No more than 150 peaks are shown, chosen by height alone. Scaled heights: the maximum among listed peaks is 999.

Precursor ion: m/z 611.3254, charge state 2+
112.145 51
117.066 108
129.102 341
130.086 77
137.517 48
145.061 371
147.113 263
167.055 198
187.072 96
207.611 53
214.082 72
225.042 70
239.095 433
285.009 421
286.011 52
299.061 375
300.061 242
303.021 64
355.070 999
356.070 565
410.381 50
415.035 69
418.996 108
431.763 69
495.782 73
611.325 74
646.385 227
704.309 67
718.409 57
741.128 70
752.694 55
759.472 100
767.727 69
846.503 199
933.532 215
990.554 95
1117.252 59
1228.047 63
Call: SGSGSSILRTEK
Certainty: very strong
Modified residues: none
Elemental formula: C49H88N16O20
Theoretical neutral mass: 1220.6361 Da
Intensity explained: 33%
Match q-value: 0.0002
Taxon: Mus musculus
Marked peaks: 117.066 [a2] | 129.102 [y1-H2O] | 130.086 [y1-NH3] | 145.061 [b2] | 147.113 [y1] | 214.082 [b3-H2O] | 495.782 [y9^2] | 611.325 [parent^2] | 646.385 [y5] | 759.472 [y6] | 846.503 [y7] | 933.532 [y8] | 990.554 [y9]

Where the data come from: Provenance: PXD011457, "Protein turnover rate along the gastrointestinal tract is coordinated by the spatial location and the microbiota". The sample was prepared from Mus musculus. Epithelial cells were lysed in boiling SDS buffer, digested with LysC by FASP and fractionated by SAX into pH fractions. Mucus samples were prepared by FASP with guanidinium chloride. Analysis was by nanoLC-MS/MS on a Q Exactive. Sample conditions: fraction: SAX fraction pH 11. Spectra were acquired by HCD fragmentation.